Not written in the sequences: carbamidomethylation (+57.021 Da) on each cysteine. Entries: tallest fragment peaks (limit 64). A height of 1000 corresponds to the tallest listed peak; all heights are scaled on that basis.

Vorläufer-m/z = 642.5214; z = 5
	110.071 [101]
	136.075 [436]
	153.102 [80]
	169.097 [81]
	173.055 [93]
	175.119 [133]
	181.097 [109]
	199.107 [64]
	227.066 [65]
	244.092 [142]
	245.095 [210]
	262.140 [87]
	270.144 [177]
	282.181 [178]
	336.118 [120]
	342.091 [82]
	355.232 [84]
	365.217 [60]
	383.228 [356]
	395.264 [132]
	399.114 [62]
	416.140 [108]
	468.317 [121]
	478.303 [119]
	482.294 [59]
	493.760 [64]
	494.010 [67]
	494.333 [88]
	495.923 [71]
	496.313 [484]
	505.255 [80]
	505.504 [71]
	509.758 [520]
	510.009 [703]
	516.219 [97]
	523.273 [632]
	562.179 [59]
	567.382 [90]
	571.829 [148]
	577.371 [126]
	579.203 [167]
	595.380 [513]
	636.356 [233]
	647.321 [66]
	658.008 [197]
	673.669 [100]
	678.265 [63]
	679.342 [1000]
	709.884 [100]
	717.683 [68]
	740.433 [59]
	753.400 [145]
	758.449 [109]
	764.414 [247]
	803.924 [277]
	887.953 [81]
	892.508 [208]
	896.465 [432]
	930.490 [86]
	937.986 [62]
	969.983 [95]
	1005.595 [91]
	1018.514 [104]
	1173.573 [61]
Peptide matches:
  TPALIVYGDQDPM[+15.9949]GQTSFEHLKQLPNHR | confident
Mods: oxidation on M13 | Matched intensity: 76% | Species: Homo sapiens | Neutral mass: 3207.571 Da | Residues the ladder does not order: T1-P2, G8-D9, G14-Q15, F18-E19, P25-H27
Assignments:
110.071	Imm-H
136.075	Imm-Y
169.097	int. PA
173.055	int. GD
175.119	y1
181.097	b2-H2O
199.107	b2
244.092	int. DQ
245.095	int. PM[+15.9949]
262.140	y4²⁺
270.144	b3
282.181	int. PAL
336.118	int. YGD
355.232	a4
365.217	b4-H2O
383.228	b4
395.264	int. PALI
416.140	int. GDQD
468.317	a5
478.303	b5-H2O
494.333	int. PALIV
496.313	b5
523.273	y4
567.382	a6
571.829	y9²⁺
577.371	b6-H2O
595.380	b6
636.356	y5
679.342	y17³⁺
709.884	y11²⁺
717.683	y18³⁺
740.433	b7-H2O
753.400	y12²⁺
758.449	b7
764.414	y6
803.924	y13²⁺
887.953	y15-NH3²⁺
892.508	y7
896.465	y15²⁺
930.490	b9
937.986	y16-CH4SO²⁺
969.983	y16²⁺
1005.595	y8
1018.514	y17²⁺
1173.573	b11

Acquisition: Sample origin: Homo sapiens. The digesting enzyme was trypsin. Fragmentation type: HCD.